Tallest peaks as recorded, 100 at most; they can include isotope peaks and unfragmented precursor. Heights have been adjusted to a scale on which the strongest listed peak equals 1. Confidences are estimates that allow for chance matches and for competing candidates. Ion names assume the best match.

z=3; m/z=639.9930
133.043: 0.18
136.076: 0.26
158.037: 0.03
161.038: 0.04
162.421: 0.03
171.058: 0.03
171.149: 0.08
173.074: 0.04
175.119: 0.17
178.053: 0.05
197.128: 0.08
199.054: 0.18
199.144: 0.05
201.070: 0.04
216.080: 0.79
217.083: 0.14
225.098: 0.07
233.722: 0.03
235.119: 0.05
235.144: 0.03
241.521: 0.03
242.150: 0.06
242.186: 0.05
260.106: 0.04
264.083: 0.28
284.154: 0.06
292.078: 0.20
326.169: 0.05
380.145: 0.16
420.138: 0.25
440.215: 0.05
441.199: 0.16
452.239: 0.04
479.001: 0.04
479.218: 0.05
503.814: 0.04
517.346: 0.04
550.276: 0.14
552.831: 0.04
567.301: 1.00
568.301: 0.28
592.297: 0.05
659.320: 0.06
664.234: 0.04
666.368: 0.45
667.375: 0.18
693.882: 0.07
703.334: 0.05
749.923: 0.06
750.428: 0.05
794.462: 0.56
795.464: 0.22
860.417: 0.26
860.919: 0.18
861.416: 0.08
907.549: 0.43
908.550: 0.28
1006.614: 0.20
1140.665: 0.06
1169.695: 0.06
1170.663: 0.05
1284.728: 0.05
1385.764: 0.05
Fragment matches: a1 (133.04) | imm. Y (136.08) | y1 (175.12) | internal-VP (197.13) | internal-TD (217.08) | internal-HS (225.10) | internal-PH (235.12) | internal-QL (242.15) | internal-IK (242.19) | internal-MQ (260.11) | a2 (264.08) | y5^2+ (284.15) | b2 (292.08) | internal-TDY (380.15) | b3 (420.14) | y4-H2O (452.24) | y9^2+ (503.81) | y5-NH3 (550.28) | y5 (567.30) | y5 M+1 (568.30) | y6 (666.37) | y6 M+1 (667.38) | y13^2+ (749.92) | y13^2+ M+1 (750.43) | y7 (794.46) | y7 M+1 (795.46) | y8 (907.55) | y8 M+1 (908.55) | y9 (1006.61) | y10 (1169.70) | y12 (1385.76)
Call: C[Carbamidomethyl]MQLTDYVIKVPHSAR
Chance of being right: 99%
Also possible: n/a
Mods: carbamidomethylation on C1 | Explained intensity: 68% | Cleavages seen: 10 of 15 | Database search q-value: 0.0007

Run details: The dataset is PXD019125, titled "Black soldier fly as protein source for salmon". The sample was taken from Salmo salar. For digestion, trypsin was used. MS2 spectra: HCD, acquired on Q Exactive.